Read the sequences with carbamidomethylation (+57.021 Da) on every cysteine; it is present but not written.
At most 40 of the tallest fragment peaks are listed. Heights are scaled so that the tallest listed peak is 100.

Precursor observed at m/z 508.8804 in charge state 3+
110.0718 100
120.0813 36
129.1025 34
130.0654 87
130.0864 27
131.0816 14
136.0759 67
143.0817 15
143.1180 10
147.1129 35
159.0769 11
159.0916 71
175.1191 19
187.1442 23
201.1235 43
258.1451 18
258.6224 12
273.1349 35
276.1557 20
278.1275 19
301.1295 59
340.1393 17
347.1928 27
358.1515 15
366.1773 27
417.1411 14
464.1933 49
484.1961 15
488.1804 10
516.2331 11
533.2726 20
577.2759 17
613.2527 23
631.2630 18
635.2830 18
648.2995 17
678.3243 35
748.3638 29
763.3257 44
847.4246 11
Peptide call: HYGWSMDDWAEK
Posterior probability: 99%
Modified residues: none
Monoisotopic mass: 1523.6140 Da
Bond coverage: 9 of 11
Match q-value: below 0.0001
Observed mass: 1523.619 Da
Stretches of unproven order: H1-Y2, W4-S5
Fragment matches: Imm-H = 110.0718, y1-H2O = 129.1025, y1-NH3 = 130.0864, Imm-Y = 136.0759, y1 = 147.1129, Imm-W = 159.0916, y2-H2O = 258.1451, a2 = 273.1349, y2 = 276.1557, b2 = 301.1295, b3-H2O = 340.1393, y3 = 347.1928, b3 = 358.1515, int. DDW = 417.1411, int. DDWA = 488.1804, y4 = 533.2726, b5-H2O = 613.2527, b5 = 631.2630, y5 = 648.2995, y6 = 763.3257

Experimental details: Protease: trypsin. Fragmentation was carried out by HCD.